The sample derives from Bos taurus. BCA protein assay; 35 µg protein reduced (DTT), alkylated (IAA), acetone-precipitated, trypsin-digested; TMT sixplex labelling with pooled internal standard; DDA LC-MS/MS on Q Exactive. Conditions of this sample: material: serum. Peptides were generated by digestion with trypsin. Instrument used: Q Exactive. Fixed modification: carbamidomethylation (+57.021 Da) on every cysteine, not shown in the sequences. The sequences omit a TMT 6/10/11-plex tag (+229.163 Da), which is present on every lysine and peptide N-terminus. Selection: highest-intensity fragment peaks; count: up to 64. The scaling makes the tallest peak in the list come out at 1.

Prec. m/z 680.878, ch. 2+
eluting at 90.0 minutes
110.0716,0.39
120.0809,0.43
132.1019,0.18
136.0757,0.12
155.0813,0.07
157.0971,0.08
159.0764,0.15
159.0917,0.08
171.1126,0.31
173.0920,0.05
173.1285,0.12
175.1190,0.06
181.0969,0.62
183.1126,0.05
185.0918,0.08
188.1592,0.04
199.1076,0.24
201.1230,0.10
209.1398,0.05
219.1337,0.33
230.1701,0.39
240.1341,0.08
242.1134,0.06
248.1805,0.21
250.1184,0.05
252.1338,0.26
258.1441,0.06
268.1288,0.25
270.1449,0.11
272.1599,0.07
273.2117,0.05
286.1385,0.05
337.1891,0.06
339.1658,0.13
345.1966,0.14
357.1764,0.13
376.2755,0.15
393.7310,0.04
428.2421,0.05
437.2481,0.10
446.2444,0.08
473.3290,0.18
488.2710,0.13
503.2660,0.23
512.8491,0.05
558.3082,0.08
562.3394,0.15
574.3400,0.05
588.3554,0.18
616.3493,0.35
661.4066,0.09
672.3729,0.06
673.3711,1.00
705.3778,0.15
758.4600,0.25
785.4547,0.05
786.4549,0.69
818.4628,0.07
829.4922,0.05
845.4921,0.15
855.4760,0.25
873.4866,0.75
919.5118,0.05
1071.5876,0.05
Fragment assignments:
y1: 132.10
y2: 219.13
y5: 488.27
b1: 345.20
b2: 446.24
b3: 503.27
b4: 616.35
b5: 673.37
b6: 786.45
b7: 873.49
b9: 1071.59
y2-H2O: 201.12
y3-H2O: 272.16
b7-H2O: 855.48
a4: 588.36
a6: 758.46
a7: 845.49
internal TA-H2O: 155.08
internal SP-CO: 157.10
internal TG: 159.08
internal GL: 171.11
internal TA: 173.09
internal PT-H2O: 181.10
internal SP: 185.09
internal PT: 199.11
internal GLS-H2O: 240.13
internal PTA-H2O: 252.13
internal GLS: 258.14
internal SPT-H2O: 268.13
internal PTA: 270.14
internal SPT: 286.14
internal SPTA: 357.18
cleaved tag: 230.17
ID: DTGLGLSPTASL 99%
Mods: only the fixed ones | Share of listed intensity explained: 71% | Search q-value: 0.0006 | Taxon: Bos taurus | Peptide ends: one end was not made by the enzyme | Order not fixed by the main ion series: P8-T9